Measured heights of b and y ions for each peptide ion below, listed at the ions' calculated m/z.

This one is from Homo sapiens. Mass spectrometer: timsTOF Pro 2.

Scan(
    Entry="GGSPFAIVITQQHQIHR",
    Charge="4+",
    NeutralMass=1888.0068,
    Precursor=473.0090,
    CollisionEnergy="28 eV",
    productMz=[312.178, 425.262, 473.752, 517.241, 553.320, 580.818, 630.325, 630.352, 690.379, 722.413, 818.438, 946.497, 1047.544],
    i=[1000, 446, 268, 540, 835, 850, 408, 756, 756, 498, 474, 371, 530],
    ann=["y2", "y3", "y7²⁺", "b6", "y4", "y9²⁺", "b7", "y10²⁺", "y5", "y12²⁺", "y6", "y7", "y8"]
)

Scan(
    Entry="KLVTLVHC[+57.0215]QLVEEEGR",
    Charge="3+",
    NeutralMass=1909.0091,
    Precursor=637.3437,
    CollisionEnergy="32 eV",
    productMz=[361.183, 476.276, 490.226, 540.305, 560.259, 596.847, 628.788, 678.322, 718.337, 775.424, 791.514, 834.922, 868.456, 891.464, 959.479, 1256.569],
    i=[990, 891, 406, 828, 630, 766, 1000, 484, 490, 531, 688, 865, 625, 318, 547, 573],
    ann=["y3", "b8²⁺", "y4", "b9²⁺", "y9²⁺", "b10²⁺", "y10²⁺", "y11²⁺", "y6", "b13²⁺", "b7", "y14²⁺", "b15²⁺", "y15²⁺", "y8", "y10"]
)

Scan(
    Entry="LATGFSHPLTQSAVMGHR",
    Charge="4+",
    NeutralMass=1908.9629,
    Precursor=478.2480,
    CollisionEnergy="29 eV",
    productMz=[369.199, 462.751, 500.240, 513.274, 550.287, 598.814, 599.308, 667.343, 670.345, 757.377, 771.393, 1099.568, 1196.620],
    i=[265, 185, 1000, 210, 189, 189, 178, 208, 475, 163, 227, 207, 107],
    ann=["y3", "b9²⁺", "y4", "b10²⁺", "y10²⁺", "y11²⁺", "y5", "y12²⁺", "y6", "y7", "b15²⁺", "y10", "y11"]
)

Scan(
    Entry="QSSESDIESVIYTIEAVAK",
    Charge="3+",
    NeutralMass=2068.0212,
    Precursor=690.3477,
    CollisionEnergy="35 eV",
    productMz=[597.342, 630.382, 747.316, 894.493, 963.390],
    i=[680, 351, 479, 608, 1000],
    ann=["y11²⁺", "y6", "b7", "y8", "b9"]
)

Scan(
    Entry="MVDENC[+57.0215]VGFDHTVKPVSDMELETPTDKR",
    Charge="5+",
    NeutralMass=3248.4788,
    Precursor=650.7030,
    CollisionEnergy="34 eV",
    productMz=[231.116, 303.214, 359.198, 418.241, 423.719, 480.261, 519.289, 544.783, 616.341, 717.389, 809.393, 846.432, 873.441, 958.438, 959.516, 1081.471, 1088.558, 1201.586, 1421.658],
    i=[600, 595, 762, 595, 695, 1000, 762, 248, 538, 948, 867, 662, 438, 390, 286, 614, 438, 795, 319],
    ann=["b2", "y2", "y6²⁺", "y3", "y7²⁺", "y8²⁺", "y4", "y9²⁺", "y5", "y6", "y14²⁺", "y7", "y15²⁺", "b17²⁺", "y8", "b19²⁺", "y9", "y21²⁺", "y12"]
)